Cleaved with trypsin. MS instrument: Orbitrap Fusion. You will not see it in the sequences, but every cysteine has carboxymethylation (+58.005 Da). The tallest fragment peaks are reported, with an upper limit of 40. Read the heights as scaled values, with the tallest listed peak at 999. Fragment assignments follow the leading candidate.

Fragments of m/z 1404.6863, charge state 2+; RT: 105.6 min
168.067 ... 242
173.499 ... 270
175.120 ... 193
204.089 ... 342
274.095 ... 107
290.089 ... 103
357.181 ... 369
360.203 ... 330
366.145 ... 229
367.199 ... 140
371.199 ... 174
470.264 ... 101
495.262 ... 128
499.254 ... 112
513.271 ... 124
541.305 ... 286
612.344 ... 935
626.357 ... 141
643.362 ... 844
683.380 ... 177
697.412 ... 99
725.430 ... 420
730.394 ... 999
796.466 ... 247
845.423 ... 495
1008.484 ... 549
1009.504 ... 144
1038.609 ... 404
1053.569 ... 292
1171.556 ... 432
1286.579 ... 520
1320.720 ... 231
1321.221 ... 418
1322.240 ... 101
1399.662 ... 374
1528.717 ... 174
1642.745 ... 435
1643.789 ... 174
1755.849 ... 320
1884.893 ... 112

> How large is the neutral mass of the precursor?
The m/z less the proton mass (1.00728), all multiplied by 2, is 2807.358 Da.

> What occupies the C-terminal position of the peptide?
Arginine, written R.

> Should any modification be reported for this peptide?
No, there is none to report.

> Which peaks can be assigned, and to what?
175.12  y1
360.20  y3
643.36  y6
730.39  y7
845.42  y8
1008.48  y9
1171.56  y10
1286.58  y11
1399.66  y12
1528.72  y13
1642.75  y14
1755.85  y15
1884.89  y16
357.18  b3
470.26  b4
541.31  b5
612.34  b6
725.43  b7
796.47  b8
1053.57  b10
371.20  int. EQI

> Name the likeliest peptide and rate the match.
  VEQIAAIAQELNELDYYDSPSVNAR (99%)

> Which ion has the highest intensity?
Peak m/z 730.394 -> y7: the last 7 residues (SPSVNAR), charge 1+.

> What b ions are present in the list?
b3, b4, b5, b6, b7, b8 and b10.